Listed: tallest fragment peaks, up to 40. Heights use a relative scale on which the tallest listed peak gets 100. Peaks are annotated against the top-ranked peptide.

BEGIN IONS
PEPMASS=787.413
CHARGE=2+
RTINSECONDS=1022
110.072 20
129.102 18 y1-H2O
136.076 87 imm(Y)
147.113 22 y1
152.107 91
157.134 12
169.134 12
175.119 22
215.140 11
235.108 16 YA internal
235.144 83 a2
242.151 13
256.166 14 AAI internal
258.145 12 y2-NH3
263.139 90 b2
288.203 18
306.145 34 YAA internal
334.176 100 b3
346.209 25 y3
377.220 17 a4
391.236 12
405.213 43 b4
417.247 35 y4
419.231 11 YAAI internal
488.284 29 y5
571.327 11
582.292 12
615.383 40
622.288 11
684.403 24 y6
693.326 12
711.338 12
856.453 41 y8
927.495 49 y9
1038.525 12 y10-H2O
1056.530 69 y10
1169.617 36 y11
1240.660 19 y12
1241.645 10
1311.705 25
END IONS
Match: VYAAIEAGDK[Crotonyl]AAAQK, probability 99%
Chemical formula: C70H112N18O23
Monoisotopic mass: 1572.8148 Da
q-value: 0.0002
Protein match: Small ribosomal subunit protein bS20 (rpsT, P0A7U9)
Neutral mass: 1572.811 Da
Stretches of unproven order: V1-Y2, G8-D9, A13-Q14

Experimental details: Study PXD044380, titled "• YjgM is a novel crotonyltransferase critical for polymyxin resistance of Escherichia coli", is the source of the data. Species: Escherichia coli. Conditions of this sample: material: whole-cell protein; genotype: wild type; extract: crotonyl-lysine peptide enrichment. Enzyme used for proteolysis: trypsin. Mass spectrometer: Q Exactive. Fragmentation method: HCD.